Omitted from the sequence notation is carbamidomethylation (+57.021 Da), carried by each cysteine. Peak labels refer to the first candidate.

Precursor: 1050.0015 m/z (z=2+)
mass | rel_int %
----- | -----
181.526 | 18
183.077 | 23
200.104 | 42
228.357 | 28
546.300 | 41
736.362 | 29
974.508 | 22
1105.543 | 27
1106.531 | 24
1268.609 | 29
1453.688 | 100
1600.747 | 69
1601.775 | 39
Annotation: 546.300 is y5; 974.508 is y8 +ELW; 1105.543 is y9 +M; 1268.609 is y10 +Y; 1453.688 is y12 +GQ; 1600.747 is y13 +F; 200.104 is b2 +AQ; 183.077 is b2-17
Interpretation: AQADLFGQYMELWQTAAR
ID confidence: 0.90
Modified residues: none
Calculated mass: 2097.9942 Da
Mass error: -2.7 ppm
Explained intensity: 72%
Bond coverage: 7 of 17
From protein: Poly(3-hydroxyalkanoate) polymerase (CCNA_01444, A0A0H3C9D4)
Protein positions: 147-164
Observed mass: 2097.988 Da
Order not shown by the fragments: A1-Q2, A3-L5, G7-Q8, E11-W13, Q14-R18

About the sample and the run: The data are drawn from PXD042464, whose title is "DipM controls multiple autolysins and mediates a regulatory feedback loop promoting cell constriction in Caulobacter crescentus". Biological source: Caulobacter vibrioides. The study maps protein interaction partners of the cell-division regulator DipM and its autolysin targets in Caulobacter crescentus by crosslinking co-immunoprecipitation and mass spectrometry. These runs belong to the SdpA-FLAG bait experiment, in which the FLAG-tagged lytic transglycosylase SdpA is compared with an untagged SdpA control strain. The peptides come from proteins digested with trypsin. The fragmentation method was HCD, and the measurements were made on Q Exactive Plus.